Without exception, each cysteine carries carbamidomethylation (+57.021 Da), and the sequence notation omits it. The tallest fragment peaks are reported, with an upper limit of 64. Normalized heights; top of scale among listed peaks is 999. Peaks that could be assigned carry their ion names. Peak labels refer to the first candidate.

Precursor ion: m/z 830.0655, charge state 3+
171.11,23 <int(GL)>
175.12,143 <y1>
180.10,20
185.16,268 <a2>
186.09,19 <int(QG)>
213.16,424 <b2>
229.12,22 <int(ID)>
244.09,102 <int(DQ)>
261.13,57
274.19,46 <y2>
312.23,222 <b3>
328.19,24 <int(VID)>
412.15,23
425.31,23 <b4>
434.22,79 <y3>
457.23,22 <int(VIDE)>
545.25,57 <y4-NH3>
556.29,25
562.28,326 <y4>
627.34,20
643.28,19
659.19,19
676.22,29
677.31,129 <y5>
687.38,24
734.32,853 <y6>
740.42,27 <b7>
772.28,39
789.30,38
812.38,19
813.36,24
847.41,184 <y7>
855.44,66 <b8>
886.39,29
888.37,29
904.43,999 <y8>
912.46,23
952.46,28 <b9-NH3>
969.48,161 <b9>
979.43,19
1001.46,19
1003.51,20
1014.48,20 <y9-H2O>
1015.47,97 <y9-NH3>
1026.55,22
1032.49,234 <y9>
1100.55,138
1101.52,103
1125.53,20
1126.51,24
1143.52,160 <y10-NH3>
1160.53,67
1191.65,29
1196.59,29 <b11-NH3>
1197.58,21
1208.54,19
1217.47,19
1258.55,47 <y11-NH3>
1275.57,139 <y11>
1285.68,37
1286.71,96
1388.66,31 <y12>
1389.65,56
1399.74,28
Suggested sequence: VLVIDEADNMLDQQGLGDQCVR (prob. 99%)
Modified residues: only the fixed ones; Molecular formula: C102H170N30O38S2; Calculated monoisotopic mass: 2487.1734 Da; Precursor mass error: +0.5 ppm; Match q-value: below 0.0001; Species: Sordaria macrospora; Measured neutral mass: 2487.175 Da

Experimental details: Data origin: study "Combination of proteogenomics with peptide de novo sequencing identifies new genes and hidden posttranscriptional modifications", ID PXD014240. The sample was obtained from Sordaria macrospora. Experimental condition: strain: R19027 (wild type); genotype: wild type; genome: PRJNA391581; material: mycelium; time: 7 days; medium: BMM liquid medium; method: trypsin digestion, pH 8. The protease used was trypsin.